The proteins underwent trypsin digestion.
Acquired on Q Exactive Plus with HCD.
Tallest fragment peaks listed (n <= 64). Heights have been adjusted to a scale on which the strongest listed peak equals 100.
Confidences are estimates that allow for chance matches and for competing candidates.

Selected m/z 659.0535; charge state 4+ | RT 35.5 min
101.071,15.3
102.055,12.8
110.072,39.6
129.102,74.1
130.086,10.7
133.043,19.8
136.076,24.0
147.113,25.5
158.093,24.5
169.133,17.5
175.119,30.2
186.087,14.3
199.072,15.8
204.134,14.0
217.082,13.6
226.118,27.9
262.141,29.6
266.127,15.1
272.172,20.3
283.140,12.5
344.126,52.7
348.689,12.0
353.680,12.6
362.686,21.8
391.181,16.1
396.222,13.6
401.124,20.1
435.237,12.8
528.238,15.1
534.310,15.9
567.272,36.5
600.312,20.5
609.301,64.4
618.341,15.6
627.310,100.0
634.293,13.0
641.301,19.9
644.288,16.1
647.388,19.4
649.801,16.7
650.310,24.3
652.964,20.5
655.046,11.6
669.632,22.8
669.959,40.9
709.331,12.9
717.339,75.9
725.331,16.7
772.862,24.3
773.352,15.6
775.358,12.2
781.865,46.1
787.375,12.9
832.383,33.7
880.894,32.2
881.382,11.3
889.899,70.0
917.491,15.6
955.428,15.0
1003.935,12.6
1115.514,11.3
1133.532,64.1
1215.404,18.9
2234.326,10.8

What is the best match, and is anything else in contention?
VPQASGSPMDTEN(+0.98)GKPESSDKVEDK, fairly confident

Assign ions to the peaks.
147.113 -> y1; 262.141 -> y2; 391.181 -> y3; 618.341 -> y5; 1133.532 -> y10; 567.272 -> y10++; 717.339 -> y13++; 781.865 -> y14++; 832.383 -> y15++; 889.899 -> y16++; 955.428 -> y17++; 1003.935 -> y18++; 669.632 -> y18+++; 396.222 -> b4; 627.310 -> b7; 129.102 -> y1-H2O; 130.086 -> y1-NH3; 1115.514 -> y10-H2O; 772.862 -> y14-H2O++; 773.352 -> y14-NH3++; 880.894 -> y16-H2O++; 881.382 -> y16-NH3++; 609.301 -> b7-H2O; 169.133 -> a2; 199.072 -> int. DT-H2O; 217.082 -> int. DT; 226.118 -> int. PQ; 344.126 -> int. PMD; 528.238 -> int. PQASGS; 644.288 -> int. PESSDK; 101.071 -> imm Q; 102.055 -> imm E

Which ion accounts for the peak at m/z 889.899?
The identity of the m/z 889.899 peak is y16++: the last 16 residues (DTENGKPESSDKVEDK), charge 2+.